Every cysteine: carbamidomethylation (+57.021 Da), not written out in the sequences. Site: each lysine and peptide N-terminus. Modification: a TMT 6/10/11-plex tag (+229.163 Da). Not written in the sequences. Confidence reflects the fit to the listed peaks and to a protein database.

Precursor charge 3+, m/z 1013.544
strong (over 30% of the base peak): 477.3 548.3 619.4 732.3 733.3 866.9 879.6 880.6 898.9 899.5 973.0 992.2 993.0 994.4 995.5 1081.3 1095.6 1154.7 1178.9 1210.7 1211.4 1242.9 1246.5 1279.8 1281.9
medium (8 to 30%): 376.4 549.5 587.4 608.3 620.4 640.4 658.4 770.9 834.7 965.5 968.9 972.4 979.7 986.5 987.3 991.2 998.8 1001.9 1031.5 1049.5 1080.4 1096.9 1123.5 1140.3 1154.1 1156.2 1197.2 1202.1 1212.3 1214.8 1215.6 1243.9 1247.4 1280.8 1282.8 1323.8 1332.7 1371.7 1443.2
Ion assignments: y1 376.4 | y2 477.3 | y3 548.3 | y4 619.4 | y5 732.3 | y6 879.6 | y7 994.4 | y8 1095.6 | y9 1242.9 | y10 1371.7 | y13++ 880.6 | b1 587.4 | b2 658.4 | b5 1031.5 | b6 1178.9 | b7 1279.8 | b10++ 834.7 | b11++ 898.9 | b12++ 972.4 | b14++ 1080.4 | b15++ 1154.1 | b16++ 1210.7 | b17++ 1246.5 | b18++ 1281.9 | b19++ 1332.7 | b7++ or b2-H2O 640.4 | y3 isotope 549.5 | y4 isotope 620.4 | y7 isotope 995.5 | y9 isotope 1243.9 | b7 isotope 1280.8
Top hit: KAPFEM(+15.99)TPYQEFTDFLAATK
Probability correct: 99%
Modified residues: oxidation on M6 | Formula: C133[13C]12H219N26[15N]3O39S | Calculated mass: 3037.6079 Da | Bond coverage: 15 of 19 | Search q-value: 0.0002 | Observed mass: 3037.610 Da | Order taken from the database: P3-E5, P8-Q10

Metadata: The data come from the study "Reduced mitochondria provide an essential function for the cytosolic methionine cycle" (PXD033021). The sample under study is from Paratrimastix pyriformis. Sample details: material: cells; tmt channels: differential centrifugation subcellular fractions (LOPIT). The enzyme used for digestion was trypsin. Acquisition: CID on Orbitrap Fusion. MS2 resolution: low (0.5 m/z tolerance).